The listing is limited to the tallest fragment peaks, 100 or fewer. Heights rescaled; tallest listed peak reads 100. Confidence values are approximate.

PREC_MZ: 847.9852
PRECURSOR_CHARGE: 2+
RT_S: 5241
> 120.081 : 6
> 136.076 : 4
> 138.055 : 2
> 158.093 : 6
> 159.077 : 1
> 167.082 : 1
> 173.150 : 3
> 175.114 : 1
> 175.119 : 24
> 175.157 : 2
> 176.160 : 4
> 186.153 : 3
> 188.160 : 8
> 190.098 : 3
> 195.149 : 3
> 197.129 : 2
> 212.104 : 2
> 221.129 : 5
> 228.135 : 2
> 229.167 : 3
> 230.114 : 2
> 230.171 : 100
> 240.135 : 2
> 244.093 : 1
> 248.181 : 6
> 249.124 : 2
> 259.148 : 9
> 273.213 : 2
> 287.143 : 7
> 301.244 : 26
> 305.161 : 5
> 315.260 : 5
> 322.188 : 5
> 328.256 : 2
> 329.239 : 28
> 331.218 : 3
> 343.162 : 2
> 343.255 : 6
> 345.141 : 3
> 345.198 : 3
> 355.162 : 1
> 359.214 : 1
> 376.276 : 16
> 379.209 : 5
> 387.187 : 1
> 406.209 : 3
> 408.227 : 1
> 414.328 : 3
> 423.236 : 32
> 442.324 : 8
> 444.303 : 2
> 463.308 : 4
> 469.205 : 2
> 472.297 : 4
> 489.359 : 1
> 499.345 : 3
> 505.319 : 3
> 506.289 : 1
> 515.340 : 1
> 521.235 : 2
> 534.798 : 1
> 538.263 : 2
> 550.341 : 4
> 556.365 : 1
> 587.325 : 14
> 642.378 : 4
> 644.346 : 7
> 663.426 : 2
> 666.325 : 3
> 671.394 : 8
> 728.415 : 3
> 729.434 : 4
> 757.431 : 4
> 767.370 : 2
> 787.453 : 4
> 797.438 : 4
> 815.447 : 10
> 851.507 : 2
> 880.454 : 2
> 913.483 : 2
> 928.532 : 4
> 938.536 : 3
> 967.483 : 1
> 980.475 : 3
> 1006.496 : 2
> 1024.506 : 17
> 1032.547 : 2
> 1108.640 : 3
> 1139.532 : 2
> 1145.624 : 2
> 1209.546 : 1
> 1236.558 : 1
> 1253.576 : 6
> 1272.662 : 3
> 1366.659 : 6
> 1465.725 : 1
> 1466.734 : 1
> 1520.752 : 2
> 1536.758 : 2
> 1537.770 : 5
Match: (+229.16)-IEDGISSTLSSK(+229.16)
Reliability: probable
Mods: a TMT 6/10/11-plex tag on the N-terminus and a TMT 6/10/11-plex tag on K12; Calculated mass: 1693.9504 Da; Error: +3.2 ppm; Bonds covered: 10 of 11; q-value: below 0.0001; Protein match: Leucine zipper protein 1 (Luzp1, Q8R4U7); Protein positions: 243-254; Observed mass: 1693.956 Da
Ions assigned: 230.171 = cleaved tag, 315.260 = a1, 343.255 = b1, 376.276 = y1, 444.303 = a2, 463.308 = y2, 472.297 = b2, 550.341 = y3, 587.325 = b3, 644.346 = b4, 663.426 = y4, 729.434 = a5, 757.431 = b5, 851.507 = y6, 913.483 = b7-H2O, 938.536 = y7, 1032.547 = b8, 1108.640 = y9, 1145.624 = b9

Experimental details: This one is from Mus musculus. Conditions of this sample: material: spinal cord, Triton X-100 insoluble fraction; extract: 0.5% Triton X-100 insoluble fraction. Proteolysis was carried out with trypsin. The mass spectrometer used for acquisition was Orbitrap Fusion Lumos.